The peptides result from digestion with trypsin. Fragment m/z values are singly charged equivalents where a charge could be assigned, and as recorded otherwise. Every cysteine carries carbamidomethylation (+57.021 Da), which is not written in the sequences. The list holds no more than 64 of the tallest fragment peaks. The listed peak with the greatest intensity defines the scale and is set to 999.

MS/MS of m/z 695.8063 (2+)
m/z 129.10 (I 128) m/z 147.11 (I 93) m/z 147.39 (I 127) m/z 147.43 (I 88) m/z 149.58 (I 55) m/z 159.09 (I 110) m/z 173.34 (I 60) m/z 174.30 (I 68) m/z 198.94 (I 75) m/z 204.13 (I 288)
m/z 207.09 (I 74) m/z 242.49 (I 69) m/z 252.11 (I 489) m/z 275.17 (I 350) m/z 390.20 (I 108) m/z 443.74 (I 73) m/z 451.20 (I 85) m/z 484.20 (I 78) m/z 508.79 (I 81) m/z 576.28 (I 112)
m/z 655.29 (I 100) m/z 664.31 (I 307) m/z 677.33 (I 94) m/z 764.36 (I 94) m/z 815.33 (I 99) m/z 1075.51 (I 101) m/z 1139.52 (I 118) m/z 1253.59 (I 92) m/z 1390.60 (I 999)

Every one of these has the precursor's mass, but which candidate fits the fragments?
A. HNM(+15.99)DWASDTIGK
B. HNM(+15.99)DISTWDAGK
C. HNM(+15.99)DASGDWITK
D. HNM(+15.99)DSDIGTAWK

Select B (HNM(+15.99)DISTWDAGK). b and y ions with a match: 4 for A, 10 for B, 3 for C and 3 for D.

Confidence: confident, 99%
Annotated peaks: y1 at 147.11, y2 at 204.13, y3 at 275.17, y4 at 390.20, y5 at 576.28, y6 at 677.33, y7 at 764.36, y10 at 1139.52, b2 at 252.11, b7 at 815.33, y1-H2O at 129.10, y10-CH4SO at 1075.51, p at 1390.60, immonium W at 159.09